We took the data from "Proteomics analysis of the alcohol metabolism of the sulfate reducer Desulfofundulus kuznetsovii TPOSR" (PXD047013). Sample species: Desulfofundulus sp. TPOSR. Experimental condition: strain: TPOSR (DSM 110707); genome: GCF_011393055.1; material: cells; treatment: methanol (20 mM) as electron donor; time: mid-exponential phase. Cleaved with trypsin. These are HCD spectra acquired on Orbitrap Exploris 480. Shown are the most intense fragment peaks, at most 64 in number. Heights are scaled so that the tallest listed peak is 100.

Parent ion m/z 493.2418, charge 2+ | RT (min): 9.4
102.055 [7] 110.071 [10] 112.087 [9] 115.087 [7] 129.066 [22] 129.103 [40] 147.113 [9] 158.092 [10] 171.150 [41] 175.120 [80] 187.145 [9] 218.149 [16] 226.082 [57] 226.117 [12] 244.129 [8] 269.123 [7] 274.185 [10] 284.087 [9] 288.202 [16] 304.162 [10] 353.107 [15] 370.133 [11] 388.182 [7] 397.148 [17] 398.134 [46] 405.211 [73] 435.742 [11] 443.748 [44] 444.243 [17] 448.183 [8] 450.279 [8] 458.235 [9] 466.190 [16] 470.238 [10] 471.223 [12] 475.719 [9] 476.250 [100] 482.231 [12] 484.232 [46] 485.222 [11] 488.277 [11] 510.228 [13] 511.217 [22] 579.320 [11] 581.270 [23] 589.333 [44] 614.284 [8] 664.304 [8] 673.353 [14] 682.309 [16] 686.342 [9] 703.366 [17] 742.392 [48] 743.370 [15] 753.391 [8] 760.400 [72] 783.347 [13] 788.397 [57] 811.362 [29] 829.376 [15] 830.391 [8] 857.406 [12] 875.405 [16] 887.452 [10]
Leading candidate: (-17.03)-QNGNLATER
How sure: almost certain, 99%
Mods: cyclisation to pyroglutamate on the N-terminus; Formula: C39H64N14O16; Matched intensity: 51%; Backbone bonds with an ion: 6 of 8; Protein: Putative adenylylsulfate reductase-associated electron transfer protein QmoB (SAMN02745219_03060, A0A1M6L585); Precursor neutral mass: 984.469 Da; Stretches of unproven order: Q1-N2, G3-N4
Peak assignments: 175.120 is y(1), 304.162 is y(2), 405.211 is y(3), 476.250 is y(4), 589.333 is y(5), 760.400 is y(7), 226.082 is b(2), 397.148 is b(4), 510.228 is b(5), 581.270 is b(6), 811.362 is b(8), 158.092 is y(1)-NH3, 388.182 is y(3)-NH3, 458.235 is y(4)-H2O, 686.342 is y(6)-NH3, 742.392 is y(7)-H2O, 743.370 is y(7)-NH3, 857.406 is y(8)-NH3, 664.304 is b(7)-H2O, 484.232 is parent-H2O^2+, 102.055 is immonium E, 112.087 is immonium R-NH3